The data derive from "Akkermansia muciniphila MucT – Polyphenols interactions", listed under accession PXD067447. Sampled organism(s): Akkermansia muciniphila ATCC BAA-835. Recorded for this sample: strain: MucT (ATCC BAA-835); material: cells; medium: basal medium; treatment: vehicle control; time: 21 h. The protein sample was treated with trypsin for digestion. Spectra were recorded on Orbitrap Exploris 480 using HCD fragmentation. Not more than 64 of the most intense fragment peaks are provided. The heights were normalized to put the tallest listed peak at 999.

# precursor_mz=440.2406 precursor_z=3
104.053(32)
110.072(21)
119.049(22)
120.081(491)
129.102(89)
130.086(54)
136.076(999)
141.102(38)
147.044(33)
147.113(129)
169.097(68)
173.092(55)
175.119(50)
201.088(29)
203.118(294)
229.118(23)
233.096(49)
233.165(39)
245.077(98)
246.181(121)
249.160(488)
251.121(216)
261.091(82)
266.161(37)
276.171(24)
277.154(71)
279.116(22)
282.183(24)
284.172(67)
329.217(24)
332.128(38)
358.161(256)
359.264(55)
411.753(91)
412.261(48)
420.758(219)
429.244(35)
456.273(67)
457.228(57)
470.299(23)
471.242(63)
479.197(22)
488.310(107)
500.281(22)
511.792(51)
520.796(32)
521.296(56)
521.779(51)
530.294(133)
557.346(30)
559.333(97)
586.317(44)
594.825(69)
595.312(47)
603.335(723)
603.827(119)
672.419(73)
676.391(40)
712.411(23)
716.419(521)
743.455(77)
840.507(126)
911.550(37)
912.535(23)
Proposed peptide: FMEAPAIFKHK (confidence 0.99)
Elemental formula: C63H95N15O14S
Calculated mass: 1317.6904 Da
Backbone bonds with an ion: 9 of 10
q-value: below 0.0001
Protein: Beta-glucanase (Amuc_0697, B2UPZ9)
Location: 266-276
Species: Akkermansia muciniphila
Precursor neutral mass: 1317.700 Da
Residues the ladder does not order: F8-K9
Peak assignments: imm M = 104.053, imm H = 110.072, imm F = 120.081, y1-H2O = 129.102, y1-NH3 = 130.086, y1 = 147.113, a2 = 251.121, y2-H2O = 266.161, b2 = 279.116, int. PAI = 282.183, y2 = 284.172, int. MEA = 332.128, y7++ = 420.758, y8++ = 456.273, b4 = 479.197, y9-H2O++ = 511.792, y9++ = 520.796, int. PAIFK = 557.346, y4 = 559.333, y10++ = 586.317, y5 = 672.419, y6 = 743.455, y7 = 840.507, y8 = 911.550
Probably co-isolated: YLDELVK, 2+, precursor 440.25. Ions: y2 = 246.181, b2 = 277.154, y3 = 359.264, y4 = 488.310, y5 = 603.335, y6 = 716.419